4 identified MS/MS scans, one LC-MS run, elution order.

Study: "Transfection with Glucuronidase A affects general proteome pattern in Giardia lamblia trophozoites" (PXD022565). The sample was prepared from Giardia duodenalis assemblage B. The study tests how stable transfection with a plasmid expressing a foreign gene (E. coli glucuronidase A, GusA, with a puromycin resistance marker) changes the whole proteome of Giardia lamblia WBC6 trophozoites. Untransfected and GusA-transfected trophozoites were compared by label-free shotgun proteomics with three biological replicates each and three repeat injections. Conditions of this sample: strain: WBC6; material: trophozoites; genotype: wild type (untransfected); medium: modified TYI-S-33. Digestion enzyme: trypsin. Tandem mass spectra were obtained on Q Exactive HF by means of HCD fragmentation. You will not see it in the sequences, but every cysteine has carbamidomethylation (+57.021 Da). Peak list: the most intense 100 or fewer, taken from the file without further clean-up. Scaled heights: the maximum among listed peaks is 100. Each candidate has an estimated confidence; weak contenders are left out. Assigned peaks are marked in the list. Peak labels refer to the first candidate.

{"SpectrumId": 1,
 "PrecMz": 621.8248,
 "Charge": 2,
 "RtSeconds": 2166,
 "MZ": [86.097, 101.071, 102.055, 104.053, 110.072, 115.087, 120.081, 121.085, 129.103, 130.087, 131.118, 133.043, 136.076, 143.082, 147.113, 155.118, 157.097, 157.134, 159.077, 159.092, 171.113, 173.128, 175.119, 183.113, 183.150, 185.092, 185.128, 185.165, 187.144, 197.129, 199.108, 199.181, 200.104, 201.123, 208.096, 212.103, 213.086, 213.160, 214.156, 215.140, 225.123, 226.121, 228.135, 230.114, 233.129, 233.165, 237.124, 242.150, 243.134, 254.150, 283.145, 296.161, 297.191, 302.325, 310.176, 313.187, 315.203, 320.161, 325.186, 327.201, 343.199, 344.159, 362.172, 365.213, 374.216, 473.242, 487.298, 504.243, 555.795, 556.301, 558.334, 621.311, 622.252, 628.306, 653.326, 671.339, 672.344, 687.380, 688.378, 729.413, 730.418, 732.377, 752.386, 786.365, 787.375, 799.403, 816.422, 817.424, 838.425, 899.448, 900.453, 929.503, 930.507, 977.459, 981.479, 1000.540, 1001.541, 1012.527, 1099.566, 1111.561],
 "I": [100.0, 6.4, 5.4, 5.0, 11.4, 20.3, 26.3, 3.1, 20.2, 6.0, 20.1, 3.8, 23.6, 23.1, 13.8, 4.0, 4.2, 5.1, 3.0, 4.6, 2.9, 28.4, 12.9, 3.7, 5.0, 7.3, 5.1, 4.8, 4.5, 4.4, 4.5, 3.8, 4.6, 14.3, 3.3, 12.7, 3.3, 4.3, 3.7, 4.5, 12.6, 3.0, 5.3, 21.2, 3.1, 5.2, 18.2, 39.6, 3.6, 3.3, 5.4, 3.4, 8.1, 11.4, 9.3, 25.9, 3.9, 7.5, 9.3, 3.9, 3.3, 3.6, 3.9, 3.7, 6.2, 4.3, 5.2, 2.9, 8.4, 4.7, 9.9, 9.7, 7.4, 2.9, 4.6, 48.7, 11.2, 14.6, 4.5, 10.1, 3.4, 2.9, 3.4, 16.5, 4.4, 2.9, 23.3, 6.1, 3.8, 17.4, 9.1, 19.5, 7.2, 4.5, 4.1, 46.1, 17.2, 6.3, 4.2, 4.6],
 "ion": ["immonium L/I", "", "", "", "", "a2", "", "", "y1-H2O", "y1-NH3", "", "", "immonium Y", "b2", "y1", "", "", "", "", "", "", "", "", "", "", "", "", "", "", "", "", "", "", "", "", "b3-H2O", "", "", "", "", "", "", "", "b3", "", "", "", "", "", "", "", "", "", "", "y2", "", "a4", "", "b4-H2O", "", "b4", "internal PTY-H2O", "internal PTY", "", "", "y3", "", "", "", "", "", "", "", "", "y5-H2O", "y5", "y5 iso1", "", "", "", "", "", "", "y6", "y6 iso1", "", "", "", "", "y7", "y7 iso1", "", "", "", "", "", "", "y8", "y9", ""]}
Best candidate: AASLLDPTYYK isolated at M+1
Conf.: near certain
Molecular formula: C58H88N12O18

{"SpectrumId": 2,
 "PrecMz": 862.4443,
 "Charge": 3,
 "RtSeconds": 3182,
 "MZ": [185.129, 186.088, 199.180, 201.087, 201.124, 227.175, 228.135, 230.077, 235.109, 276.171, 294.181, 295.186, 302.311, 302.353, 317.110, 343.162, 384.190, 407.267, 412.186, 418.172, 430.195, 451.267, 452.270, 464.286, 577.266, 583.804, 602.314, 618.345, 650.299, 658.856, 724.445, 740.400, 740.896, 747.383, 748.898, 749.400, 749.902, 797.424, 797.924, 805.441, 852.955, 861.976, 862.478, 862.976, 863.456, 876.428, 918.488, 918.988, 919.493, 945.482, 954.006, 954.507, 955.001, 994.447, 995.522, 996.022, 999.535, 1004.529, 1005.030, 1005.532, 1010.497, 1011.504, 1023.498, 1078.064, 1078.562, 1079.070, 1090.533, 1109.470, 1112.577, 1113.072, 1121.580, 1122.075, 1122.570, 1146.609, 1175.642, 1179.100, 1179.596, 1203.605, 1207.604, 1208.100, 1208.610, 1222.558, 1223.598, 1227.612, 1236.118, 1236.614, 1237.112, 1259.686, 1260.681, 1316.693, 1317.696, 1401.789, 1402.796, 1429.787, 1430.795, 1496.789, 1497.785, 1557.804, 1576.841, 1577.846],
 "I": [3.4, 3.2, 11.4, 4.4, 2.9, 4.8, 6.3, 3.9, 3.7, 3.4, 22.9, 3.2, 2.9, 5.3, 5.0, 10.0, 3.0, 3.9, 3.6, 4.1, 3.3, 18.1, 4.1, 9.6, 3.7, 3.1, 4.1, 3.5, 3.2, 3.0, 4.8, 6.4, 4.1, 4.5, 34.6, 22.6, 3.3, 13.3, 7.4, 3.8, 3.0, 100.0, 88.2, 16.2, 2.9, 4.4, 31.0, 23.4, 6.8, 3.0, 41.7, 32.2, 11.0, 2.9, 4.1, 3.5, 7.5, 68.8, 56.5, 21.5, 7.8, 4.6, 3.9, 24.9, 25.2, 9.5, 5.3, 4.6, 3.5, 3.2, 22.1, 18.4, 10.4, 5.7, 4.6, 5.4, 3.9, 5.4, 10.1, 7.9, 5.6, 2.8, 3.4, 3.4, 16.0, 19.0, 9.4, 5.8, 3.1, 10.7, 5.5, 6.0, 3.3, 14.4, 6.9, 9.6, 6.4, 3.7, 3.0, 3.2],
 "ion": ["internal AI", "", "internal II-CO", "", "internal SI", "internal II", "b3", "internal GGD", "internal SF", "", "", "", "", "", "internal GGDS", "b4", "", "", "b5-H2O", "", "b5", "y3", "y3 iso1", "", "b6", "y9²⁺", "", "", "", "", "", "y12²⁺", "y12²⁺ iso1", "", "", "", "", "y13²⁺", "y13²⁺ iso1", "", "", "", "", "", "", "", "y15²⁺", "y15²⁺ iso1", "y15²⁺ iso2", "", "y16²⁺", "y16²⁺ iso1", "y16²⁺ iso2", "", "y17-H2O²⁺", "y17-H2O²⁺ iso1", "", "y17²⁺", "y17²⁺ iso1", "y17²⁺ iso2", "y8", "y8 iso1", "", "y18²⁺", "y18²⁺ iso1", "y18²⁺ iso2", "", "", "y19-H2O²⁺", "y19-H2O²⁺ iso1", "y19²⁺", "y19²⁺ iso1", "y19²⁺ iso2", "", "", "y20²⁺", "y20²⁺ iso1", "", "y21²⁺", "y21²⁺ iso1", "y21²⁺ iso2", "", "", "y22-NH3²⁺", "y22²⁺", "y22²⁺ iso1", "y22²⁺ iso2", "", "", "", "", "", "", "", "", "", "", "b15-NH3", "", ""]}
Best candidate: LGGDSFTAIENSIIRPSPYDLYR isolated at M+1
Conf.: near certain
Molecular formula: C116H178N30O37

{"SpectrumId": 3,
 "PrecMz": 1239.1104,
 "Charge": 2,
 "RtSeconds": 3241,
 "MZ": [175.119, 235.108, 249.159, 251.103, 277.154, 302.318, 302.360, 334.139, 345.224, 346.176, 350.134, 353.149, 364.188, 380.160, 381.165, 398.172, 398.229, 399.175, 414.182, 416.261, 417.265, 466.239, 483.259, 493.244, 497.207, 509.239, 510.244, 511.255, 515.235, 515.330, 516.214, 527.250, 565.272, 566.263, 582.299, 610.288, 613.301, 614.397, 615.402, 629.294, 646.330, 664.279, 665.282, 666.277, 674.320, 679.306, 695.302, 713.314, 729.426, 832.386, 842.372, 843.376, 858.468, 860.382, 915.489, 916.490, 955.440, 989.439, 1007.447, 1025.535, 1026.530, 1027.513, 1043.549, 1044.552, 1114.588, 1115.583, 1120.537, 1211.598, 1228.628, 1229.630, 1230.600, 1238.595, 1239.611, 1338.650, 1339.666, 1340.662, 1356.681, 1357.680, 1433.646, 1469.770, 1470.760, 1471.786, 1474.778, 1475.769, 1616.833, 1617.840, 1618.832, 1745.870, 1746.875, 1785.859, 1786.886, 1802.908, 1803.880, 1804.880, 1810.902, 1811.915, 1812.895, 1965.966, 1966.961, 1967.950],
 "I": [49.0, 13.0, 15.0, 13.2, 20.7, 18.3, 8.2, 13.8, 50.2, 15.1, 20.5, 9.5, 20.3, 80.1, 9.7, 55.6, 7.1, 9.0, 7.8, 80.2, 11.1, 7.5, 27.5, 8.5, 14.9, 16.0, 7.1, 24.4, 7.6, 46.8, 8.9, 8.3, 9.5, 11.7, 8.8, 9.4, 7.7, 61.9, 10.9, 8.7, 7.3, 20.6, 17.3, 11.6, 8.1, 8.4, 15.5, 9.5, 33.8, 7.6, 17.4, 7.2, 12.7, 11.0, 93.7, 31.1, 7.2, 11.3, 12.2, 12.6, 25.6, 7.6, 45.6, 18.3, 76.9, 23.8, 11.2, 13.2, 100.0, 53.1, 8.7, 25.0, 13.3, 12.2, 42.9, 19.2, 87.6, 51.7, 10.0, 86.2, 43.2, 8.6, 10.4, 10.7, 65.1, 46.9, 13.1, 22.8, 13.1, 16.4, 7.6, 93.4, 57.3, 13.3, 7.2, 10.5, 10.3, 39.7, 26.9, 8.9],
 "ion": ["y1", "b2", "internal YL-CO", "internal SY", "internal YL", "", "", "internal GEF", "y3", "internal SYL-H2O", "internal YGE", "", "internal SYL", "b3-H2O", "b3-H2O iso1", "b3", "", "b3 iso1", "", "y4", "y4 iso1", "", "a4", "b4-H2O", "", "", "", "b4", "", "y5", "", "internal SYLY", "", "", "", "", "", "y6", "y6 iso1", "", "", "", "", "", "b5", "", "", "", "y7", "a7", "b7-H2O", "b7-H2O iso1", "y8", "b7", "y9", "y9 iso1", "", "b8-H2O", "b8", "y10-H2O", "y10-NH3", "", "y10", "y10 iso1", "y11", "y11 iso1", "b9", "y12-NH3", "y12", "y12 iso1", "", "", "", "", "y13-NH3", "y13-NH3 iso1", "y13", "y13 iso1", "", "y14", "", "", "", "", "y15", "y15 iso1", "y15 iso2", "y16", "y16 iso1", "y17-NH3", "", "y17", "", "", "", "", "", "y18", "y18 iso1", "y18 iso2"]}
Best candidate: FSYLYGEFLQNAQGEDVVAGIR isolated at M+1
Conf.: near certain
Molecular formula: C113H166N28O35

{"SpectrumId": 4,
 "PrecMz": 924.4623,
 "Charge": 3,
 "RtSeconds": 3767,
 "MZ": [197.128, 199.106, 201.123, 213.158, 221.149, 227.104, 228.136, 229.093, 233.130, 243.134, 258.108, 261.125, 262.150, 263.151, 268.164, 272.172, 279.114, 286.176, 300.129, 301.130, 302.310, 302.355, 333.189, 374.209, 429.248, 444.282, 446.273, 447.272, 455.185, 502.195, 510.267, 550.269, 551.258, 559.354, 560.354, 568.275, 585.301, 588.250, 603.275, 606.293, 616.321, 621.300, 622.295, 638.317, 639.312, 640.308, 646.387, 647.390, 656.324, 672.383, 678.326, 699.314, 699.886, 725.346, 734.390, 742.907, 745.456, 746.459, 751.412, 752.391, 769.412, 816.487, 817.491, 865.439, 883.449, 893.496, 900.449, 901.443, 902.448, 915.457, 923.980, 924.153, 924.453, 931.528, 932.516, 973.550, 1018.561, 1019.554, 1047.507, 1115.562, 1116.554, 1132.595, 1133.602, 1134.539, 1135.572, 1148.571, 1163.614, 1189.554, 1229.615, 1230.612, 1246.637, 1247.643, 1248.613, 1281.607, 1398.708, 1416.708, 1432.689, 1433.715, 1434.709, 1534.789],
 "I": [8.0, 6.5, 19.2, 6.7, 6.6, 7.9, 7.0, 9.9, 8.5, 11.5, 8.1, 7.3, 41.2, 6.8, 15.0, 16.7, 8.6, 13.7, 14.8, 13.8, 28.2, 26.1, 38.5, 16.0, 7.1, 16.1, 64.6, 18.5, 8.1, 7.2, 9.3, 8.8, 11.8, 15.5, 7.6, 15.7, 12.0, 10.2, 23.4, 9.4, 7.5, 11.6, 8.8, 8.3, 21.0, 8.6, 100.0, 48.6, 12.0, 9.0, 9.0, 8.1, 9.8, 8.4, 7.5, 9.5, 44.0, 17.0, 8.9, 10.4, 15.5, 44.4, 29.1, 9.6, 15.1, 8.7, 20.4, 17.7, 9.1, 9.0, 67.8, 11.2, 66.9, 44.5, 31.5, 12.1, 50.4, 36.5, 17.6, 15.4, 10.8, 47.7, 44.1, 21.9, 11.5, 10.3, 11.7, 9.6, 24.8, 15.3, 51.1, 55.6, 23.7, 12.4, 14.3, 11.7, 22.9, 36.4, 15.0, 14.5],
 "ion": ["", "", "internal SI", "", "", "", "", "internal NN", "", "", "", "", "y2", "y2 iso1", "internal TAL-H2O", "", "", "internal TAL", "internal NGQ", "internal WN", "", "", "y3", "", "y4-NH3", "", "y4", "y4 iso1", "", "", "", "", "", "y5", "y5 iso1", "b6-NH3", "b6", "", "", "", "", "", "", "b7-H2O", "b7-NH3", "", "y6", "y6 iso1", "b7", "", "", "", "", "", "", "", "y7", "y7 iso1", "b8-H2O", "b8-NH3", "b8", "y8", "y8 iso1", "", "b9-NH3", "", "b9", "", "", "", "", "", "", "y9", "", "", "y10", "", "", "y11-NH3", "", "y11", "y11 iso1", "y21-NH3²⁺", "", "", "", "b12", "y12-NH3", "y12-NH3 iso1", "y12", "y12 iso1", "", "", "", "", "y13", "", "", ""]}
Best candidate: LANGQTALMMASFWNNSDAVSILASR isolated at M+3
Conf.: near certain
Molecular formula: C119H190N34O38S2